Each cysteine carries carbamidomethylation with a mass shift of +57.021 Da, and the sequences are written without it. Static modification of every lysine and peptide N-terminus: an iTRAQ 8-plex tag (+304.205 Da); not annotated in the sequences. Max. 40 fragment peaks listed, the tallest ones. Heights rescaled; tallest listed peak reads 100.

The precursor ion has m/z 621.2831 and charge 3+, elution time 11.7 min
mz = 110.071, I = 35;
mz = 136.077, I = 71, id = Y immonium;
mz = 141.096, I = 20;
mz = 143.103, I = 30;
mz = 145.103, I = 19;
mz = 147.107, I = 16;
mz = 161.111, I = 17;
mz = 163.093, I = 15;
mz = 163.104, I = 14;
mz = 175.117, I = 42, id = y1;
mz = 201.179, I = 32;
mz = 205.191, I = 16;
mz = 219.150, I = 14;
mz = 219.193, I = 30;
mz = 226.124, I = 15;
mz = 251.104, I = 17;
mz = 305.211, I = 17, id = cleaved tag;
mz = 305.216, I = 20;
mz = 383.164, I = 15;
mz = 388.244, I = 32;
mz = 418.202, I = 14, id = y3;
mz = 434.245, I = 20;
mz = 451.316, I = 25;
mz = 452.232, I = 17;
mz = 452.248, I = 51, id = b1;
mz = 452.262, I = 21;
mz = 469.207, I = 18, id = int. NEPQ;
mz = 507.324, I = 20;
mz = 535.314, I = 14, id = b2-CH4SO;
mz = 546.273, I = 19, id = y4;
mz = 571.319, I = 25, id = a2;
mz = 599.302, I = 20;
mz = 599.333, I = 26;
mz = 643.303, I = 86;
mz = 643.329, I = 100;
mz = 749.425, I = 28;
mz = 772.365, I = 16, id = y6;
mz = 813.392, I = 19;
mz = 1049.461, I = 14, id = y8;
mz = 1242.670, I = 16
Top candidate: M[Oxidation]FVDYNEPQQDR (prob. 99%)
Modified residues: oxidation on M1
Calculated monoisotopic mass: 1860.8619 Da
Precursor error: -18.5 ppm
Share of listed intensity explained: 29%
Backbone bonds with an ion: 6 of 11

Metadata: Material from Arachis hypogaea was analysed. Sample conditions: run type: fraction series; material: shell; extract: high-pH reversed-phase peptide fraction; itraq channels: mixed treatment conditions. Protein cleavage by trypsin. The measurements were made on TripleTOF 5600.